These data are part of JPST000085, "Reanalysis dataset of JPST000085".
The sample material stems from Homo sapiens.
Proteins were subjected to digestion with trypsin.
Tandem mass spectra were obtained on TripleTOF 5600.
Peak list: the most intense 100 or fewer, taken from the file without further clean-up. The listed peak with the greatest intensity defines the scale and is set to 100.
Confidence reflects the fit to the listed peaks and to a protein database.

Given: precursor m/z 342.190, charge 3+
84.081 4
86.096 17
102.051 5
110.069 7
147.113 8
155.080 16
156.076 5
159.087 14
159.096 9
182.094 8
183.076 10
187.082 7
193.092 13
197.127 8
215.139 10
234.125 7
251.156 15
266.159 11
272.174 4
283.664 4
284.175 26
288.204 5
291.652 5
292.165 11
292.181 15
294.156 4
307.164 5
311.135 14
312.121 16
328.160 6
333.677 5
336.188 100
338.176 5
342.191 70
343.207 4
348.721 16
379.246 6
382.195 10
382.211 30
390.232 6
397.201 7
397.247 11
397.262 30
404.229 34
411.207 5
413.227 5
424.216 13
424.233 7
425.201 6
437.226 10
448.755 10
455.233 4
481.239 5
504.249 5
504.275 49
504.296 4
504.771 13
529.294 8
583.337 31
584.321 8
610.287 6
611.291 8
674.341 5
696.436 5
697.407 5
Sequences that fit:
1) QAEIWLHK - 99%
PTMs: none; Theoretical neutral mass: 1023.5502 Da; Share of listed intensity explained: 54%; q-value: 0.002; Protein: Elongation factor Ts, mitochondrial (TSFM, P43897); Position in protein: 77-84
Fragment ions:
84.081	K-17 immonium
86.096	L/I immonium
110.069	H immonium
147.113	y1
182.094	b2-18
183.076	b2-17
283.664	y4-17^2
284.175	y2
311.135	b3-18
312.121	b3-17
336.188	prec-18^3
342.191	prec^3
348.721	y5^2
379.246	y3-18
397.262	y3
404.229	y6-18^2
413.227	y6^2
424.216	b4-18
425.201	b4-17
448.755	y7^2
583.337	y4
610.287	b5-18
611.291	b5-17